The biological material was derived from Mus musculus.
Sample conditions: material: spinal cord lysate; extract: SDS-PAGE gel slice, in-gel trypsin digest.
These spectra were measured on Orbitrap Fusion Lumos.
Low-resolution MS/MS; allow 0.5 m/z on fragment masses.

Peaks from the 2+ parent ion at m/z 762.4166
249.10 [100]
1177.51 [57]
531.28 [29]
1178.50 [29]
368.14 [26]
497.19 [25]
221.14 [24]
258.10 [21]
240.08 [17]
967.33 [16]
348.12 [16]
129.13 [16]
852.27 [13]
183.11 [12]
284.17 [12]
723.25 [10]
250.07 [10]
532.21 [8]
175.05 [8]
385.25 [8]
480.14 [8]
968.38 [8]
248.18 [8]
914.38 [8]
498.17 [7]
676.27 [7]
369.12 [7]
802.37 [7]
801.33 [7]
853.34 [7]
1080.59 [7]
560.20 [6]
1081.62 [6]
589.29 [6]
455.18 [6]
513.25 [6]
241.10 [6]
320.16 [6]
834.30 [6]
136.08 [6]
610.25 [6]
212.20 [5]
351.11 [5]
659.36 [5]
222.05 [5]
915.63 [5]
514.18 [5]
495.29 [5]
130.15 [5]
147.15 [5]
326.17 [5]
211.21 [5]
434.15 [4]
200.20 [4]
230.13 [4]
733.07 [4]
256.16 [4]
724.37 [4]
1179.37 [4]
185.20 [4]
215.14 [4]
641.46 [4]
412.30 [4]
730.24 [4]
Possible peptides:
1) (-nh3)-QQQEILAAKPWTK 0.99
PTMs: ammonia loss on the N-terminus; Formula: C70H110N18O20; Monoisotopic mass: 1522.8144 Da; Precursor error: +2.8 ppm; Protein: COP9 signalosome complex subunit 5 (Cops5, O35864); Protein positions: 35-47; Species: Mus musculus; Measured neutral mass: 1522.819 Da; Order taken from the database: Q1-Q2
Marked peaks:
- y4, 531.28
- b3, 368.14
- b4, 497.19
- b2, 240.08
- y1-18, 129.13
- b6, 723.25
- y4 13C, 532.21
- b4-17, 480.14
- y2, 248.18
- b4 13C, 498.17
- b3 13C, 369.12
- y4-18, 513.25
- b5, 610.25
- a2, 212.20
- b3-17, 351.11
- y5, 659.36
- y1, 147.15
- y3, 434.15
- y2-18, 230.13
- b6 13C, 724.37